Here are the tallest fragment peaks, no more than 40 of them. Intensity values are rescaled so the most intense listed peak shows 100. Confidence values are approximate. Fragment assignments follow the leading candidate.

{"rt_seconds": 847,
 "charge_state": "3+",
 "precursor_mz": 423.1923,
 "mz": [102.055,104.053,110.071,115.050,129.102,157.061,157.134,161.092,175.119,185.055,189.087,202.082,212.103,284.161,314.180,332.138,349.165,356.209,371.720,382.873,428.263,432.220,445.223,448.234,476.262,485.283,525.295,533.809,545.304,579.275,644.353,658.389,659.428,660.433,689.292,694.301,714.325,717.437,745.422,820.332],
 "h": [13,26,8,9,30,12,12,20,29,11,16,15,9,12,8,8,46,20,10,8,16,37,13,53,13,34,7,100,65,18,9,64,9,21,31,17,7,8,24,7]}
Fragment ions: y1 +R = 175.119, y2 +C[+71.0371] = 349.165, y3 +V = 448.234, y4 +M = 579.275, y5 +D = 694.301, b3 +KGQ = 314.180, b4 +M = 445.223, b6 +ED = 689.292, b7 +M = 820.332, y2-NH3 = 332.138, imm. E = 102.055, imm. M = 104.053
Hits:
1. KGQMEDMVC[+71.0371]R: 90%
Formula: C49H86N16O17S3
Theoretical neutral mass: 1266.5519 Da
Precursor error: +2.5 ppm
Matched intensity: 31%
Source protein: Large ribosomal subunit assembly factor BipA (bipA, B2UQ24)
Location: 428-437
Neutral mass: 1266.555 Da

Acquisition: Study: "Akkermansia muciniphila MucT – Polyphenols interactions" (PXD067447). The material is from Akkermansia muciniphila ATCC BAA-835. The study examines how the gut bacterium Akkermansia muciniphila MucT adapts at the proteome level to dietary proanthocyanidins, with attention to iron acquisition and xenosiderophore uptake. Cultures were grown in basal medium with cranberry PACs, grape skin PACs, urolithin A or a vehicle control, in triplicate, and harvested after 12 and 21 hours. Conditions of this sample: strain: MucT (ATCC BAA-835); material: cells; medium: basal medium; treatment: vehicle control; time: 12 h. Proteolysis was carried out with trypsin. Note that the data were acquired on Orbitrap Exploris 480 with HCD fragmentation.